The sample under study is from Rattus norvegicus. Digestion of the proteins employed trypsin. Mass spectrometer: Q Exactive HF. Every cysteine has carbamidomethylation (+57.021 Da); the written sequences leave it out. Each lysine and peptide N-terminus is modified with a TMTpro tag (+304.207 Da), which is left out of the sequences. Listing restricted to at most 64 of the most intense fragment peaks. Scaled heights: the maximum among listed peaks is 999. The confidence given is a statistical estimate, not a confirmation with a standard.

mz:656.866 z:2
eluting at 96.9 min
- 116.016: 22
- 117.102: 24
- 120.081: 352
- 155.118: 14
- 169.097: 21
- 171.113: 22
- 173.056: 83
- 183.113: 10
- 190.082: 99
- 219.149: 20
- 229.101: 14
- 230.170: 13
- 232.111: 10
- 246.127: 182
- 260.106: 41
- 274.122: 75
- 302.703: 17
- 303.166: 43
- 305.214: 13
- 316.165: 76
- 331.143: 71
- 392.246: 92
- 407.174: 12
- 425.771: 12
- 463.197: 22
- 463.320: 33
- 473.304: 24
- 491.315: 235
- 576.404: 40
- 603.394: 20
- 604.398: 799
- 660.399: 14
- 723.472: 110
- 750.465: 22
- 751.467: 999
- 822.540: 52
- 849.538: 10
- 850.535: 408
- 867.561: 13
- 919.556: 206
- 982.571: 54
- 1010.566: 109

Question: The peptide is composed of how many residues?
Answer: Number of residues: 9.

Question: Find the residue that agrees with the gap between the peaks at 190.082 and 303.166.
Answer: That is a gap of 113.084, so it matches leucine or isoleucine (L/I) (residue mass 113.084).

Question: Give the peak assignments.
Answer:
m/z 751.467: b4
m/z 604.398: b3
m/z 850.535: b5
m/z 120.081: Imm-F
m/z 491.315: b2
m/z 246.127: int CL-28
m/z 723.472: a4
m/z 1010.566: b6
m/z 190.082: y2
m/z 392.246: b1
m/z 173.056: y2-17
m/z 274.122: int CL
m/z 331.143: int CLG
m/z 982.571: a6
m/z 822.540: a5
m/z 303.166: y3
m/z 260.106: int VC
m/z 576.404: a3
m/z 463.320: a2
m/z 473.304: b2-18
m/z 463.197: y4
m/z 171.113: int LG
m/z 305.214: intact tag
m/z 407.174: int FVC
m/z 232.111: int VC-28

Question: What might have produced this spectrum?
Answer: {"SVLFVCLGN": "confident"}